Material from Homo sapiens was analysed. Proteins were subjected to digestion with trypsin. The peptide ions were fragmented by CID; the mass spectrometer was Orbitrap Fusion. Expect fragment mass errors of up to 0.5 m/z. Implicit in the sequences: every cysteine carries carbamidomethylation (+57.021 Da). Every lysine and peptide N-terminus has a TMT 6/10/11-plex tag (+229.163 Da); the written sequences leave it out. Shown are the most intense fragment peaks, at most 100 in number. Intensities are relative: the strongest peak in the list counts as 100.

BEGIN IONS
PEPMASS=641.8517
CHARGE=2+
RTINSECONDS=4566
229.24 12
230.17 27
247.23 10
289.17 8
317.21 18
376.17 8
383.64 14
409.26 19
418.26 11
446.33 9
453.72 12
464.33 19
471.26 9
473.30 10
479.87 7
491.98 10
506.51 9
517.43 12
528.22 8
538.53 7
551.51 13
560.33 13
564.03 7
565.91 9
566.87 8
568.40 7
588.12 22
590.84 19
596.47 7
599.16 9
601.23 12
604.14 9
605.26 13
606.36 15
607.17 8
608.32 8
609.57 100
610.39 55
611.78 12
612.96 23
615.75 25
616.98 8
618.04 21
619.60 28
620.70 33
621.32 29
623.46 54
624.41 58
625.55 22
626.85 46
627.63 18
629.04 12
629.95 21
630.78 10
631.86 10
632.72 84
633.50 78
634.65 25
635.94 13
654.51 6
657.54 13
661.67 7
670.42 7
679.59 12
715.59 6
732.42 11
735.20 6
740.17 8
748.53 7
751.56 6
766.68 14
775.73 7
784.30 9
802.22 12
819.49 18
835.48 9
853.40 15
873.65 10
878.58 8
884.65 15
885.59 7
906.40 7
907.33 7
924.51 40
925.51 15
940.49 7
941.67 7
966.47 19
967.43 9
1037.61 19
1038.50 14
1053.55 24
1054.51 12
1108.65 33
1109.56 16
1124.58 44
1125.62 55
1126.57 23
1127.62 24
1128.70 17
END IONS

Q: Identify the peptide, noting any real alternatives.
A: SFSQSSALAR (near certain, 99%)

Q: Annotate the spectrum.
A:
  289.17 a1
  317.21 b1
  446.33 b2-18
  464.33 b2
  517.43 y5
  632.72 p-18^2
  732.42 y7
  748.53 b5-18
  819.49 y8
  835.48 b6-18
  853.40 b6
  906.40 b7-18
  907.33 b7-17
  924.51 b7
  925.51 b7 13C
  966.47 y9
  967.43 y9 13C
  1037.61 b8
  1038.50 b8 13C
  1108.65 b9
  1109.56 b9 13C

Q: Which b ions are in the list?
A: b1, b2, b6, b7, b8 and b9.

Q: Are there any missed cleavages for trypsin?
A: Missed sites: 0.

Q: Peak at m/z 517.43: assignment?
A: Assignment for m/z 517.43: y5, i.e. the last 5 residues (SALAR), charge 1+.